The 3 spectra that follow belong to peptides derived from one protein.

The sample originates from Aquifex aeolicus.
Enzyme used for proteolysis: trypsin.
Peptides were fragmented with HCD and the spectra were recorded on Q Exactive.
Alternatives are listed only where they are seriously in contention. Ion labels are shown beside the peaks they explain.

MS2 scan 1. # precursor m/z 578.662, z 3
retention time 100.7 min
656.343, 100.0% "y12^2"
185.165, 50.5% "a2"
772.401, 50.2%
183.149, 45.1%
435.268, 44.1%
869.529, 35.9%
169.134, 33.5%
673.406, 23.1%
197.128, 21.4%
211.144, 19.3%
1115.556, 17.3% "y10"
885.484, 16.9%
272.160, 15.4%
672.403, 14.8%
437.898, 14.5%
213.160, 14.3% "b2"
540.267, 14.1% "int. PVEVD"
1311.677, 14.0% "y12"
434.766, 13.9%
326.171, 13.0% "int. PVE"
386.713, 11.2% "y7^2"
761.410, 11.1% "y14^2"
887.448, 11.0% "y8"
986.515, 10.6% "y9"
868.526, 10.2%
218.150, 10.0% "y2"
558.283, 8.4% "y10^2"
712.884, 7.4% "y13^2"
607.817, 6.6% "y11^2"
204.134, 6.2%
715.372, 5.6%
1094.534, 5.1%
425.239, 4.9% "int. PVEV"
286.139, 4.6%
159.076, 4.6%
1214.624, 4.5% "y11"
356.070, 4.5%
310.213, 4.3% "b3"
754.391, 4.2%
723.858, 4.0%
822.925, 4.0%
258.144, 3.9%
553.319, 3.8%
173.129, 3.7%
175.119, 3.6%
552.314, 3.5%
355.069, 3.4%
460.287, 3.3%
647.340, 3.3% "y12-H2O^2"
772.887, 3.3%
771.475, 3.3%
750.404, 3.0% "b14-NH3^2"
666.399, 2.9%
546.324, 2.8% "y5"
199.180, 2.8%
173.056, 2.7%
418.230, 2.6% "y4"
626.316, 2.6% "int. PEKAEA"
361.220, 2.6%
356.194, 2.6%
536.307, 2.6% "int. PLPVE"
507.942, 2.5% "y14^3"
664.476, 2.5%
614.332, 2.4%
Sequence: VIPLPVEVDPEKAEAK [very strong]
Likely co-fragmented peptide: DGLPVGGQLIGK [z=2] - b2 173.056, y2 204.134, b3 286.139, y7 672.403, y8 771.475, y9 868.526

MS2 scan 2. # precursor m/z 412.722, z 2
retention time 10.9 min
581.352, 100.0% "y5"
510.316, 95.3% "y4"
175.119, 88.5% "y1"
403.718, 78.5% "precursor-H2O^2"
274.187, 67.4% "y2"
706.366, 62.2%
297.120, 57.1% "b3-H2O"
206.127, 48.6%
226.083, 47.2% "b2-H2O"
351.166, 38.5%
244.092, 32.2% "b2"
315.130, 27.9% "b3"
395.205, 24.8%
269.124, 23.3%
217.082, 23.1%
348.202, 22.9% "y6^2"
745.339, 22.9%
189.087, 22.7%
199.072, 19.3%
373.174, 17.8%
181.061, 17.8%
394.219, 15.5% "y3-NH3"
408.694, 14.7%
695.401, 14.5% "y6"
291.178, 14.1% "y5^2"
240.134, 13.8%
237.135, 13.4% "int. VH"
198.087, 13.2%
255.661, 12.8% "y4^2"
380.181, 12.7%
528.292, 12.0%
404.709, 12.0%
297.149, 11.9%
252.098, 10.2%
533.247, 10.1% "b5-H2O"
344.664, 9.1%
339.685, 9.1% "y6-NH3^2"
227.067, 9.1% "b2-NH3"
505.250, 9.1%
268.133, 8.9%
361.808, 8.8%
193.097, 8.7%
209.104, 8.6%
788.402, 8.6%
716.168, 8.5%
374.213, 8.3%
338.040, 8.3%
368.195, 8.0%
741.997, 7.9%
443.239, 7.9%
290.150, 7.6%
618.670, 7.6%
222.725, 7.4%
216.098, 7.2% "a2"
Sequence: ENAVHVR [very strong]

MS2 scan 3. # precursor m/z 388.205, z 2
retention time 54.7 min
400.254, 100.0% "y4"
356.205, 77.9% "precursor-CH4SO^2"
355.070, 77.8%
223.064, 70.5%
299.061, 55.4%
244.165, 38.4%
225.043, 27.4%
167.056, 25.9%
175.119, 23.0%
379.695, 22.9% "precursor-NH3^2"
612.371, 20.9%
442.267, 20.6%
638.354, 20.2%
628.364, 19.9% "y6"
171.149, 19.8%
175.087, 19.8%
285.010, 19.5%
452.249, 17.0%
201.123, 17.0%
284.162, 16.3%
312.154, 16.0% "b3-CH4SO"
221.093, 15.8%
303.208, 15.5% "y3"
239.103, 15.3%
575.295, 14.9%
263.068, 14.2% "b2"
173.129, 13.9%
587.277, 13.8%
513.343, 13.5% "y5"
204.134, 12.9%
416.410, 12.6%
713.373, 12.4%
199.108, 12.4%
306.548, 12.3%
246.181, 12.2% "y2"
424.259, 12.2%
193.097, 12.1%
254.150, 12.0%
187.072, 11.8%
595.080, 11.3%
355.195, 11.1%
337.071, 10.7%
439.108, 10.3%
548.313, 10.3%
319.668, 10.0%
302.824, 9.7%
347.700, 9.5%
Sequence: M[Oxidation]DLPGVK [very strong]

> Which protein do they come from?
Small heat shock protein (Class I) (hspC, O67316).

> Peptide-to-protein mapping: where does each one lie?
MDLPGVK (56-62), ENAVHVR (72-78), VIPLPVEVDPEKAEAK (105-120).

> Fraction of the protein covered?
Coverage = 30/144 residues = 21%.